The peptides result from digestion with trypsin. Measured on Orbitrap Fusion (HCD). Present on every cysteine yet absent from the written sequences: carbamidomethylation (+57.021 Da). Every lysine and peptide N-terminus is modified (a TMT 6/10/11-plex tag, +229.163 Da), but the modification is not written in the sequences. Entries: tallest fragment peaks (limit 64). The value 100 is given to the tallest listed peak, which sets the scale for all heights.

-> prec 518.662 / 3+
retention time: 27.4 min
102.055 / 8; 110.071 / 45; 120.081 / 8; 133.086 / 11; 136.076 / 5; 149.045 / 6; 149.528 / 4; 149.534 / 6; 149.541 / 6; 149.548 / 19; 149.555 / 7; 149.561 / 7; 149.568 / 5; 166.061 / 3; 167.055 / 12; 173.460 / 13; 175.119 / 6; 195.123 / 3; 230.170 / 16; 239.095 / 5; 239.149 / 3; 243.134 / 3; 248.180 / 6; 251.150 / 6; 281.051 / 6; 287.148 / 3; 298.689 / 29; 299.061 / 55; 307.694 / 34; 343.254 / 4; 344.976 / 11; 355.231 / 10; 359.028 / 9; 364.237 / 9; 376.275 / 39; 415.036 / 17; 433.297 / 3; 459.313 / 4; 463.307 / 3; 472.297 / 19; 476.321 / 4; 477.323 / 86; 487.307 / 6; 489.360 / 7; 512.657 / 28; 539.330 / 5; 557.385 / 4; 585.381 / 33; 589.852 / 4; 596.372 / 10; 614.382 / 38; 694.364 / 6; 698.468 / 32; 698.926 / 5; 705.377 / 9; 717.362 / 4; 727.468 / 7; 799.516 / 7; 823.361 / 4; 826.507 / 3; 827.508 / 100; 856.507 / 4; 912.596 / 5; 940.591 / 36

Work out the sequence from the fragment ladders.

Precursor at m/z 518.662 and 3+, hence neutral mass 1552.964 Da.

y series from the C-terminal end, starting value H2O + H+ (19.018):
y1 376.275: +357.257 = K(+229.16)
y2 477.323: +101.048 = T
y3 614.382: +137.059 = H
y4 727.468: +113.086 = L/I
y5 856.507: +129.039 = tentatively E
MH+ - last y ion: 697.46 = unidentified residues

Series: b; read from: N-terminus; start: a proton (1.007):
b1 343.254: +342.247 = L/I with the terminal +229.16
b2 472.297: +129.043 = E
b3 585.381: +113.084 = L/I
b4 698.468: +113.087 = L/I
b5 827.508: +129.040 = tentatively E
b6 940.591: +113.083 = L/I
Remaining mass between the last b ion and MH+ - H2O: 595.37 = unidentified residues

Putting the steps together: LELL(129.040 Da)LHTK. This is not a full sequence. L is written for L/I.

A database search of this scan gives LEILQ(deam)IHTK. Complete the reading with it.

Q(deam) accounts for the 129.040 gap (calc. 129.043).
The whole peptide comes to 1552.959 Da, against 1552.964 measured.

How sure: 0.99
Ion assignments:
827.508  b_5
477.323  y_2
110.071  imm(H)
376.275  y_1
614.382  y_3
940.591  b_6
307.694  y_3++
585.381  b_3
698.468  b_4
298.689  y_3-H2O++
512.657  precursor-H2O+++
472.297  b_2
230.170  cleaved tag
596.372  y_3-H2O
355.231  y_4-H2O++
364.237  y_4++
102.055  imm(E)
799.516  a_5
727.468  y_4
251.150  int(IH)
539.330  b_7++
912.596  a_6
459.313  y_2-H2O
343.254  b_1
856.507  y_5
557.385  a_3
589.852  b_8++
243.134  int(EI)